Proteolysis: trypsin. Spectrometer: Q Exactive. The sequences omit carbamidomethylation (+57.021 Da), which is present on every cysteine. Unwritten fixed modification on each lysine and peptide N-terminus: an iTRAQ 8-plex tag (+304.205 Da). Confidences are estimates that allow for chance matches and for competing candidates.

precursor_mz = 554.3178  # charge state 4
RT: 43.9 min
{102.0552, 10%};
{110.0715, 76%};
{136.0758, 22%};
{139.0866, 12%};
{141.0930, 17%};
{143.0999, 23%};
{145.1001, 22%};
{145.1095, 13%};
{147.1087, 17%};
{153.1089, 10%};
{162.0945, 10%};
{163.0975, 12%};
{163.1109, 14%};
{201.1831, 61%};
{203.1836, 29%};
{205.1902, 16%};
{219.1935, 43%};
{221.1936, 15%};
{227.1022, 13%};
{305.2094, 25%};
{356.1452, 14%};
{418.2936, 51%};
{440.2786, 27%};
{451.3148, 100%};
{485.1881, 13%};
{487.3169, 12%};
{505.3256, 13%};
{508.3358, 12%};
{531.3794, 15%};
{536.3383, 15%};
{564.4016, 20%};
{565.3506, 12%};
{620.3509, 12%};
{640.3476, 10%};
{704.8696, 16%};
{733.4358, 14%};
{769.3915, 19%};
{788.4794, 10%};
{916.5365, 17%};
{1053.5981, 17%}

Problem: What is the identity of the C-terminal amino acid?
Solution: Residue: lysine (K).

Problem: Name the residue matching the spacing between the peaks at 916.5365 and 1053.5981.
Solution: Delta = 137.0616; match: histidine (H) (residue mass 137.0589).

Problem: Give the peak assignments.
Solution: 451.3148: y(1)+; 564.4016: y(2)+; 418.2936: b(1)+; 531.3794: b(2)+; 788.4794: b(4)+; 916.5365: b(5)+; 1053.5981: b(6)+; 640.3476: b(8)++; 704.8696: b(9)++; 769.3915: b(10)++; 356.1452: int(PEE); 485.1881: int(PEEE); 102.0552: immonium E; 110.0715: immonium H; 305.2094: cleaved tag

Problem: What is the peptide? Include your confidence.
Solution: LIQEQHPEEELIK (secure, 99%)